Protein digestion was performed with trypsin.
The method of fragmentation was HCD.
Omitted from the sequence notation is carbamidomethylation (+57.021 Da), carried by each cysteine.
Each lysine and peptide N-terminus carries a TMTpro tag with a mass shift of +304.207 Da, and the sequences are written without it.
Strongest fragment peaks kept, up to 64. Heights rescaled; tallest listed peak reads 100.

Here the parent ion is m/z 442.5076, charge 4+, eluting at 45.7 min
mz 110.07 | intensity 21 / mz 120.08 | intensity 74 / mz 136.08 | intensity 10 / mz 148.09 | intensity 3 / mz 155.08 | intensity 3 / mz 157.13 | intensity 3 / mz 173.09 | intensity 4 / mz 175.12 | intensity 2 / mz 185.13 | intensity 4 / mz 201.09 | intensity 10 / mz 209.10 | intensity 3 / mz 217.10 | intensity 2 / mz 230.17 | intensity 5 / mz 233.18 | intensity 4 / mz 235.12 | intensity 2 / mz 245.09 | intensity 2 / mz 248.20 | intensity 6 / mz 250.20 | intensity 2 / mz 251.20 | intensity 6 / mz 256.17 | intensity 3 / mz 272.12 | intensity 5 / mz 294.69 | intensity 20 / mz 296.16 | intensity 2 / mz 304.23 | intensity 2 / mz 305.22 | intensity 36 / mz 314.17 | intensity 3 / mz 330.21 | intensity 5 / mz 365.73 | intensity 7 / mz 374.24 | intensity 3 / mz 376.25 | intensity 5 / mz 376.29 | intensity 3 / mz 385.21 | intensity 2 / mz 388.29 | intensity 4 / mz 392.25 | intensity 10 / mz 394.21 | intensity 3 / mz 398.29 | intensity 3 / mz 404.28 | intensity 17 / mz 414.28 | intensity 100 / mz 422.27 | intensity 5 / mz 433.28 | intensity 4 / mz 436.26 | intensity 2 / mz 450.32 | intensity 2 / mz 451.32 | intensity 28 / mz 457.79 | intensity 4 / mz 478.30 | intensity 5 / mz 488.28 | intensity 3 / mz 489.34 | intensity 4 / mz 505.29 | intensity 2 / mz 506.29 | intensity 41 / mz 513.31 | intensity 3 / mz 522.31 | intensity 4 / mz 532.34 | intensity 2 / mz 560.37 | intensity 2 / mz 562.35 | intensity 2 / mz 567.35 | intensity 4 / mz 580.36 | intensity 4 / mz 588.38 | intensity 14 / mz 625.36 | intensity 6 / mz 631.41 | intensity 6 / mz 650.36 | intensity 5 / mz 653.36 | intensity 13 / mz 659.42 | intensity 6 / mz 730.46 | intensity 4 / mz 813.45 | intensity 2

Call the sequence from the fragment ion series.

The precursor, m/z 442.5076 with charge state 4+, has neutral mass 1766.001 Da.

y ions in order from the C-terminus, measured from water plus a proton (19.018):
y1 451.32: +432.30 = K(+304.21)
y2 588.38: +137.06 = H
y3 659.42: +71.04 = A
y4 730.46: +71.04 = A
The whole peptide (MH+) lies 1036.55 above the last y ion, matching a gap (residues unknown)

b ions read from the N-terminal end; the starting point is a proton (1.007):
b1 392.25: +391.24 = S with the terminal +304.21
b2 506.29: +114.04 = N
b3 653.36: +147.07 = F

Between the cleavages of b 653.36 and y 730.46, by the precursor mass: 384.20 = a gap (residues unknown)

These steps get as far as SNF[gap 384.20]AAHK, leaving the gaps open.

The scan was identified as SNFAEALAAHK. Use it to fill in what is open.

The gap of 384.20 is AEAL, calculated 384.201.
The whole peptide comes to 1765.997 Da, against 1766.001 measured.

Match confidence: near certain
Ions assigned:
  110.07 Imm-H
  120.08 Imm-F
  157.13 internal AL-28
  173.09 internal AE-28
  185.13 internal AL
  201.09 internal AE
  209.10 internal AH
  256.17 internal ALA
  272.12 internal AEA
  294.69 y2^2+
  296.16 internal EAL-18
  305.22 whole tag
  314.17 internal EAL
  330.21 y3^2+
  365.73 y4^2+
  385.21 internal AEAL
  392.25 b1
  422.27 y5^2+
  451.32 y1
  457.79 y6^2+
  478.30 a2
  488.28 b2-18
  506.29 b2
  513.31 y7-18^2+
  522.31 y7^2+
  588.38 y2
  625.36 a3
  653.36 b3
  659.42 y3
  730.46 y4